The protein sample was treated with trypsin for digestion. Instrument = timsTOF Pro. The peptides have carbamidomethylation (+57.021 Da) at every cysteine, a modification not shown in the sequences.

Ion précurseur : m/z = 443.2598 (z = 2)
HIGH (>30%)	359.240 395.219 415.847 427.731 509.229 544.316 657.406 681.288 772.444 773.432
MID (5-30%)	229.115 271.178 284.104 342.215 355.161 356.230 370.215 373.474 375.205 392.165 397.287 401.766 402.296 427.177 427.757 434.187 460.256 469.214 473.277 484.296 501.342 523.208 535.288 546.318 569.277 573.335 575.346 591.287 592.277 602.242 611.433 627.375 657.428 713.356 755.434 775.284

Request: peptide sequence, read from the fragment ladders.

The precursor ion at m/z 443.2598 carries charge 2+, so its neutral mass is 884.505 Da.

Starting from water plus a proton (19.018), the y series reads from the C-terminus:
y? 359.240: +340.222 = a stretch of undetermined residues
y? 473.277: +114.037 = N
y? 544.316: +71.039 = A
y? 657.406: +113.090 = L/I
y? 772.444: +115.038 = D
Final y -> MH+: 113.07 = L/I

Putting the steps together: LDLAN[340.222 Da]. This is not a full sequence. Any L could be I.

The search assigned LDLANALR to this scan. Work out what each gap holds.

ALR weighs 340.222, for the gap of 340.222.
Peptide mass: 884.508 Da (calculated).

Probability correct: 99%
Identified fragments:
b2 229.115
y2-NH3 271.178
y3-NH3 342.215
y3 359.240
y4 473.277
y5 544.316
y6 657.406
y7 772.444